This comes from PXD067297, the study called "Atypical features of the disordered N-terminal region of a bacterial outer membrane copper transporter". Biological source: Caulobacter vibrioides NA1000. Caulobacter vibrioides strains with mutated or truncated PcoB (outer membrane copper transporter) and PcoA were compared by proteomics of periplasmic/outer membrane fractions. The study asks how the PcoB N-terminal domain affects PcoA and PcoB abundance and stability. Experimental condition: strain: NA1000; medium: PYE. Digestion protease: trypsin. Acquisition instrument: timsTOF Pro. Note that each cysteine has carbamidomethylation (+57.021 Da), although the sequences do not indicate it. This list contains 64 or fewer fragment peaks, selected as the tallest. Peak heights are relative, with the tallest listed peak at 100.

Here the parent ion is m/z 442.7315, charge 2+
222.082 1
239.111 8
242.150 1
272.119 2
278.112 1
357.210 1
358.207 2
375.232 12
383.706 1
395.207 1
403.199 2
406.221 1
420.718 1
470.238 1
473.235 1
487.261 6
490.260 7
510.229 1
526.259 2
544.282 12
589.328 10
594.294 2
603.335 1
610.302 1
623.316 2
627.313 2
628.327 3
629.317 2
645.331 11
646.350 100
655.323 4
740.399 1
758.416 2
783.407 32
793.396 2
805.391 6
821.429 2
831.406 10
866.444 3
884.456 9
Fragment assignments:
239.11	b2
358.21	y3-17
375.23	y3
395.21	b4
473.24	y4-17
490.26	y4
510.23	b5
589.33	y5
623.32	b6
629.32	y6-17
646.35	y6
783.41	y7
884.46	p
Putative peptide: THGVDLSR
ID confidence: very strong
Runners-up: none close
Monoisotopic mass: 883.4512 Da; Error: -3.1 ppm; Share of listed intensity explained: 69%; Species: Caulobacter vibrioides; Precursor neutral mass: 883.448 Da; Termini: one end was not made by the enzyme